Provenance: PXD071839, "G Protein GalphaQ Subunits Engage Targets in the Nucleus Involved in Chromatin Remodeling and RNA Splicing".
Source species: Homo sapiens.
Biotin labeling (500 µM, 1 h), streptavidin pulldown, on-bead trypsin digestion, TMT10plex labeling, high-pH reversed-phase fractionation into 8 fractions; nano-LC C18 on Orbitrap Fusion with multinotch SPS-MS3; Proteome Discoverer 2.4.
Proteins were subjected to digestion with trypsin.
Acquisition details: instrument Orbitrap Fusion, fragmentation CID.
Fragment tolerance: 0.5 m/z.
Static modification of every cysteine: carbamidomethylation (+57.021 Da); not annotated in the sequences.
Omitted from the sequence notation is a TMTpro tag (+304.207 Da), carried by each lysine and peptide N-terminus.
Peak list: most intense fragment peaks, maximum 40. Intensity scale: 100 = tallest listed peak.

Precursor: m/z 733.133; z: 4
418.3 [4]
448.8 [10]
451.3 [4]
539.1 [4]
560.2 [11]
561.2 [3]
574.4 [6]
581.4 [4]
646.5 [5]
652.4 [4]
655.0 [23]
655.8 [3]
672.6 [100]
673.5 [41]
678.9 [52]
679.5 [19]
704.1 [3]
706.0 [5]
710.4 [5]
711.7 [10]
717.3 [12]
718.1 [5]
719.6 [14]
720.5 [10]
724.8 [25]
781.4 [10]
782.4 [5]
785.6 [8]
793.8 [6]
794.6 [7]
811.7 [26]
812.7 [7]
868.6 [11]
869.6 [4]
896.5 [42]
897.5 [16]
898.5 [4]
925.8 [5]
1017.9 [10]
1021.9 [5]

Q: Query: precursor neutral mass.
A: 2928.503 Da, i.e. (m/z − 1.00728) × 4.

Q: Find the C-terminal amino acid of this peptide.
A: Residue: arginine (R).

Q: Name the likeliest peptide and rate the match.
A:
1. IYAEDPSNNFMPVAGPLVHLSTPR: 0.99

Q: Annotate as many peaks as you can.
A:
  418.3 b1
  448.8 y13+++ or b5++
  539.1 y10++
  574.4 y11++
  581.4 b2
  652.4 b3
  655.0 b9++
  672.6 y13++
  678.9 y19+++
  710.4 y6
  717.3 y20+++
  781.4 b4
  782.4 b4 M+1
  811.7 y15++
  868.6 y16++
  896.5 b5
  897.5 b5 M+1
  925.8 y17++
  1017.9 y19++

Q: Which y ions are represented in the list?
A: y6, y10, y11, y13, y15, y16, y17, y19 and y20.